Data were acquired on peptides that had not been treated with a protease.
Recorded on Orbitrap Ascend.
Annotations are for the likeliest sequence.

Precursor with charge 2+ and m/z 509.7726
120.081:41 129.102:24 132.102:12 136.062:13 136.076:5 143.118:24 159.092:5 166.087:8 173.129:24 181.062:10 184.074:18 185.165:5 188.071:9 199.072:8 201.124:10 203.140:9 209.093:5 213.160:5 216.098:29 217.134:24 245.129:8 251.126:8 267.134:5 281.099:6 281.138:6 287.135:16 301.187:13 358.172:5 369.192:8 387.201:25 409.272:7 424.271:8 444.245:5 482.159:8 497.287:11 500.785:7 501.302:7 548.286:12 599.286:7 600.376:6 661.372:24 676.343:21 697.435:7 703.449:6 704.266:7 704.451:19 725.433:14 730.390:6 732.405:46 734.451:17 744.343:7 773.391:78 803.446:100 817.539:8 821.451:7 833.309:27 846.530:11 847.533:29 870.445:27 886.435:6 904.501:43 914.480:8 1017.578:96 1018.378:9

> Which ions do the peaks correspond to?
y1 132.102
y4 548.286
y5 661.372
y6 732.405
y7 803.446
b2 216.098
b3 287.135
b4 358.172
y8-NH3 914.480
b2-NH3 199.072

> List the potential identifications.
SQAAIERMI - near certain, 99%

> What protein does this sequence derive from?
Ran-binding protein 9 (RANBP9, Q96S59), residues 613 to 621.

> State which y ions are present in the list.
y1, y4, y5, y6 and y7.

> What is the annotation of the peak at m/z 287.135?
m/z: 287.135 | Ion: b3 | Description: the first 3 residues (SQA), charge 1+

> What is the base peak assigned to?
That's y7 at m/z 803.446, in other words the last 7 residues (AAIERMI), charge 1+.